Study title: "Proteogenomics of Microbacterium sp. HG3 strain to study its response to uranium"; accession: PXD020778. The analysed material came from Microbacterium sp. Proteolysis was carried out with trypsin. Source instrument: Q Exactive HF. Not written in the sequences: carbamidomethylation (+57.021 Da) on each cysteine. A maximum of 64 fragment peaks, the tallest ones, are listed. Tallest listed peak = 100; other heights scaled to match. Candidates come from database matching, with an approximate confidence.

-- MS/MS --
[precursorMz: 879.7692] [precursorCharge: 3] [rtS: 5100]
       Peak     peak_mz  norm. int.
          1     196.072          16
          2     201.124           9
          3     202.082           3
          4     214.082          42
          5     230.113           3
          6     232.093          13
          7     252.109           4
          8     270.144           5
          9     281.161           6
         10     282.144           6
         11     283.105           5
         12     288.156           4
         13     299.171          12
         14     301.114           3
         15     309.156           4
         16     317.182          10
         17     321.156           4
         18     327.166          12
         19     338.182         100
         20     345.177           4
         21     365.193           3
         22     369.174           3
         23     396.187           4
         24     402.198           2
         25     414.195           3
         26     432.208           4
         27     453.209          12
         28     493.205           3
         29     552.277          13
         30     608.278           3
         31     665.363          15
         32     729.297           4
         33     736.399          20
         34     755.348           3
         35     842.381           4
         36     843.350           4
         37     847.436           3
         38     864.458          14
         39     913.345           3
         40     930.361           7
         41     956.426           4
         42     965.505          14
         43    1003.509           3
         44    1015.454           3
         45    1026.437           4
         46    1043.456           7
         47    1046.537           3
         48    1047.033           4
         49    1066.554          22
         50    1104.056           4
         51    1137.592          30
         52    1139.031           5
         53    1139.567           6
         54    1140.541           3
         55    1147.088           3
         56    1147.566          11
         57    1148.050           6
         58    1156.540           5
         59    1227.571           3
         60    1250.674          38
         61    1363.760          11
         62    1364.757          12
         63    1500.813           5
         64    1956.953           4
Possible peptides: {"GSSLSNSFNENHILATTQAIVDYR": "99%"}
Modified residues: none
Formula: C113H177N33O40
Calculated mass: 2636.2831 Da
Neutral mass: 2636.286 Da
Annotation: y2 = 338.182, b3-H2O = 214.082, y11 = 1250.674, y10 = 1137.592, y9 = 1066.554, y6 = 736.399, y5 = 665.363, y8 = 965.505, y7 = 864.458, b3 = 232.093, y4 = 552.277, b4-H2O = 327.166, y12 isotope = 1364.757, y3 = 453.209, y12 = 1363.760, a4 = 317.182, int. SL = 201.124, int. SSL-H2O = 270.144, y13 = 1500.813, int. SSL = 288.156, y2-NH3 = 321.156, b5 = 432.208, int. NH = 252.109, b4 = 345.177, int. SN = 202.082, y7-NH3 = 847.436, b5-H2O = 414.195, int. NHI = 365.193, int. TQ = 230.113, int. SLSN = 402.198